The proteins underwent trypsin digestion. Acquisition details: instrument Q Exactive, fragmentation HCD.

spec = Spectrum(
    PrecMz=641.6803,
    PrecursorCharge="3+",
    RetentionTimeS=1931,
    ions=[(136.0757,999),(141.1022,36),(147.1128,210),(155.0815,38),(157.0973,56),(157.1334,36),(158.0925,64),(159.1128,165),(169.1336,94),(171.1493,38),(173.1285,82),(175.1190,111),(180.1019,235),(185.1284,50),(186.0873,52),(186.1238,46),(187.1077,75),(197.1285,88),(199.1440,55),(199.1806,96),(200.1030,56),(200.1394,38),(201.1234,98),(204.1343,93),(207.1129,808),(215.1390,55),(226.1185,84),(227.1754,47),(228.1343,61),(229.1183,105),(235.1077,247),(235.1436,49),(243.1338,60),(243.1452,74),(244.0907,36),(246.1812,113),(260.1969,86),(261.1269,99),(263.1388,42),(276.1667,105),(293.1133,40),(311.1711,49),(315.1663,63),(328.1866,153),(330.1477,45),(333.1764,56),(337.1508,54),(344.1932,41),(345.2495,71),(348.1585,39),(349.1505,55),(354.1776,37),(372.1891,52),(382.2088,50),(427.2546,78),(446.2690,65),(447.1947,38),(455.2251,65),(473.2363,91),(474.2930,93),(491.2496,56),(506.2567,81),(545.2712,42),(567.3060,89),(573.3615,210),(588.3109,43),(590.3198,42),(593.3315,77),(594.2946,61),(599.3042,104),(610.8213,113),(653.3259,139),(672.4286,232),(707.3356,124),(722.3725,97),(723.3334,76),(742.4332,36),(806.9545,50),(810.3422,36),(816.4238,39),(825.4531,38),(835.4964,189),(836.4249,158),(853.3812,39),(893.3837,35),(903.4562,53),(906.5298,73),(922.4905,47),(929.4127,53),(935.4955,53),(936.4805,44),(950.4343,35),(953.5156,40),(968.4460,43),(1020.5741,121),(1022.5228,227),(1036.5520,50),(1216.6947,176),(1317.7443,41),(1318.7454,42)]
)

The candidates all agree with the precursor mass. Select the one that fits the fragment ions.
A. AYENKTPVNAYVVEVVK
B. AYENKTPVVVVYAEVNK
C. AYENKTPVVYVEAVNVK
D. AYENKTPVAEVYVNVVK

A, i.e. AYENKTPVNAYVVEVVK.

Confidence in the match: confident, 99%
Peaks accounted for: 136.0757 (imm(Y)), 147.1128 (y1), 158.0925 (internal-NA-CO), 169.1336 (internal-PV-CO), 171.1493 (internal-VV-CO), 173.1285 (y3++), 186.0873 (internal-NA), 197.1285 (internal-PV), 199.1440 (internal-VV), 201.1234 (internal-VE-CO), 207.1129 (a2), 229.1183 (internal-VE), 235.1077 (b2), 235.1436 (internal-YV-CO), 243.1452 (internal-NK), 244.0907 (internal-EN), 246.1812 (y2), 263.1388 (internal-YV), 293.1133 (internal-YE), 311.1711 (internal-PVN), 328.1866 (internal-VVE), 344.1932 (internal-NKT), 345.2495 (y3), 349.1505 (internal-NAY), 354.1776 (internal-ENK-H2O), 372.1891 (internal-ENK), 382.2088 (internal-PVNA), 427.2546 (internal-VVEV), 473.2363 (internal-ENKT), 474.2930 (y4), 491.2496 (internal-YVVE), 545.2712 (internal-PVNAY), 573.3615 (y5), 672.4286 (y6), 707.3356 (b6), 835.4964 (y7), 903.4562 (b8), 906.5298 (y8), 1020.5741 (y9), 1216.6947 (y11), 1317.7443 (y12), 1318.7454 (y12 isotope)